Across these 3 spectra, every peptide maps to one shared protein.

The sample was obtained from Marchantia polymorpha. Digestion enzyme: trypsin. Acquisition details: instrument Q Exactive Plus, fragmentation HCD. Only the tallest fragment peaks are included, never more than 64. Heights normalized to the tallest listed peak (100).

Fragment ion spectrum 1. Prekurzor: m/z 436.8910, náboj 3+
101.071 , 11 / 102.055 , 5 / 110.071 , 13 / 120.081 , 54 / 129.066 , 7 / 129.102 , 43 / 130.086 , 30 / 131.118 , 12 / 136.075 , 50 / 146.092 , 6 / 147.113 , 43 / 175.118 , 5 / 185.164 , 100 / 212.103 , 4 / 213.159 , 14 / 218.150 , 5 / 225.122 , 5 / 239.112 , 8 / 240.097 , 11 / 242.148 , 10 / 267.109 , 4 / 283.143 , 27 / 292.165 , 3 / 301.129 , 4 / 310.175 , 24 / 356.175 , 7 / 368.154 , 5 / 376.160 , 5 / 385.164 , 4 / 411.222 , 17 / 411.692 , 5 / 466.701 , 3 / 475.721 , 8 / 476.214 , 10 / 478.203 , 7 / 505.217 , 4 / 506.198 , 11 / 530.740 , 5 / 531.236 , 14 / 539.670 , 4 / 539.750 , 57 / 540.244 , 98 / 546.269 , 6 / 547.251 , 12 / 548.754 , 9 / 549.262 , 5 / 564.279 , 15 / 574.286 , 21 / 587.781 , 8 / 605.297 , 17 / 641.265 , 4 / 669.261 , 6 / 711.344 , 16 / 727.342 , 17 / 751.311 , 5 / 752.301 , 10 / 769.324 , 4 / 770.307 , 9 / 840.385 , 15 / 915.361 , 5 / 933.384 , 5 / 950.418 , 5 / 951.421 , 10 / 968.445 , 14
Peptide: VIQQEHYTYK
How sure: firm
Peak assignments:
101.07	immonium Q
102.06	immonium E
110.07	immonium H
129.10	y1-H2O
130.09	y1-NH3
136.08	immonium Y
147.11	y1
185.16	a2
213.16	b2
239.11	internal-EH-CO
242.15	internal-IQ
267.11	internal-EH
292.17	y2-H2O
301.13	internal-HY
310.18	y2
356.18	y5²⁺
411.22	y3
411.69	y6-H2O²⁺
475.72	y7-H2O²⁺
476.21	y7-NH3²⁺
539.75	y8-H2O²⁺
540.24	y8-NH3²⁺
548.75	y8²⁺
574.29	y4
605.30	y9²⁺
711.34	y5
840.39	y6
951.42	y7-NH3
968.45	y7

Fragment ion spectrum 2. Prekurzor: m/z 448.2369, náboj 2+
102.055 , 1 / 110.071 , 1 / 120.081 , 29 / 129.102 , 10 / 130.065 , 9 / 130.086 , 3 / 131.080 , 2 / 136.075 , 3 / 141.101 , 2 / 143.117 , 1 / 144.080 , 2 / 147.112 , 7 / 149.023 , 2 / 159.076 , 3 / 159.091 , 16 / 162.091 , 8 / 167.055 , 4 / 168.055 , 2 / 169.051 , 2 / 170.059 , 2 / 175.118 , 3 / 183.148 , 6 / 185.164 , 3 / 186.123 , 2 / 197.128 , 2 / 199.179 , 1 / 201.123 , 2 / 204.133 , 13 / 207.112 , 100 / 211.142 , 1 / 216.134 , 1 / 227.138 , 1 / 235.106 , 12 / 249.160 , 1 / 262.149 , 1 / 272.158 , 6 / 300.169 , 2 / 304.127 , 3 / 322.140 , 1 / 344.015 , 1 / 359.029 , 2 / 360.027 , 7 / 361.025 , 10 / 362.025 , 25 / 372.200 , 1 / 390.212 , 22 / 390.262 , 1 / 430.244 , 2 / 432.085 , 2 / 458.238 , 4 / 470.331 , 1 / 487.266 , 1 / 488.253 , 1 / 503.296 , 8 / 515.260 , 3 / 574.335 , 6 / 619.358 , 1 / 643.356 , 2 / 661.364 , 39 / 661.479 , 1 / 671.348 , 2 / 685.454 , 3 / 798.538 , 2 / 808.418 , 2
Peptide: SFSALWGK
How sure: firm
Peak assignments:
120.08	immonium F
129.10	y1-H2O
130.09	y1-NH3
131.08	internal-SA-CO
147.11	y1
159.08	internal-SA
159.09	immonium W
186.12	y2-H2O
204.13	y2
207.11	a2
235.11	b2
272.16	internal-SAL
300.17	internal-LW
304.13	b3-H2O
322.14	b3
372.20	y3-H2O
390.21	y3
458.24	internal-SALW
488.25	b5-H2O
503.30	y4
574.34	y5
643.36	y6-H2O
661.36	y6

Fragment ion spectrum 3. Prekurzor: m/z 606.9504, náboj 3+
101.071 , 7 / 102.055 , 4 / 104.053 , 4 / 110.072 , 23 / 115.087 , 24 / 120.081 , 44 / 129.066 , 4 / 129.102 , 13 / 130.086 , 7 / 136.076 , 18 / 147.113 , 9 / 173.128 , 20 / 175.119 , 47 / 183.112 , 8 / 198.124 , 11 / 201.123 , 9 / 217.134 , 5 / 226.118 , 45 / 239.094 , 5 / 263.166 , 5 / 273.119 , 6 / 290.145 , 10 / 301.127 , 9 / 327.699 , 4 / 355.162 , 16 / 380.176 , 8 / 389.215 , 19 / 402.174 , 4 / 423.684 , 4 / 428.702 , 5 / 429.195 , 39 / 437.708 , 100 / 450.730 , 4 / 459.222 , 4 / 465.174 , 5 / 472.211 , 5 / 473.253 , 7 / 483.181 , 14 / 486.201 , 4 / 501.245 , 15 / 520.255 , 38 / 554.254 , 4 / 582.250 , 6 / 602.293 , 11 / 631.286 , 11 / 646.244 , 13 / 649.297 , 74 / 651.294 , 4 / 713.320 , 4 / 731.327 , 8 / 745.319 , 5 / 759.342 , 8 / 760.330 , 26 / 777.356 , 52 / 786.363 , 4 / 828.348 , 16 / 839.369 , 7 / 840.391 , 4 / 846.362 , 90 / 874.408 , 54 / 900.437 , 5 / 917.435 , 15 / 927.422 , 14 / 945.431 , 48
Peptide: SLYHTEDVPQEMVDR
How sure: firm
Peak assignments:
101.07	immonium Q
102.06	immonium E
104.05	immonium M
110.07	immonium H
136.08	immonium Y
173.13	a2
175.12	y1
183.11	b2-H2O
198.12	internal-PQ-CO
201.12	b2
226.12	internal-PQ
273.12	y2-NH3
290.15	y2
301.13	internal-YH
355.16	internal-PQE
380.18	y6-H2O²⁺
389.22	y3
402.17	internal-YHT
423.68	b7²⁺
428.70	y7-H2O²⁺
429.20	y7-NH3²⁺
437.71	y7²⁺
473.25	a4
483.18	internal-HTED
486.20	internal-PQEM
501.25	b4
520.26	y4
602.29	b5
631.29	y5-H2O
649.30	y5
713.32	b6-H2O
759.34	y6-H2O
760.33	y6-NH3
777.36	y6
828.35	b7-H2O
846.36	b7
874.41	y7
917.44	a8
927.42	b8-H2O
945.43	b8

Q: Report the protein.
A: Eukaryotic translation initiation factor 3 subunit E (AXG93_3960s1480, A0A176VI58).

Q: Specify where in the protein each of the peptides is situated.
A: SLYHTEDVPQEMVDR (60-74), SFSALWGK (163-170), VIQQEHYTYK (274-283).

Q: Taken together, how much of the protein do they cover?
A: Sequence coverage: 33/440 residues, 8%.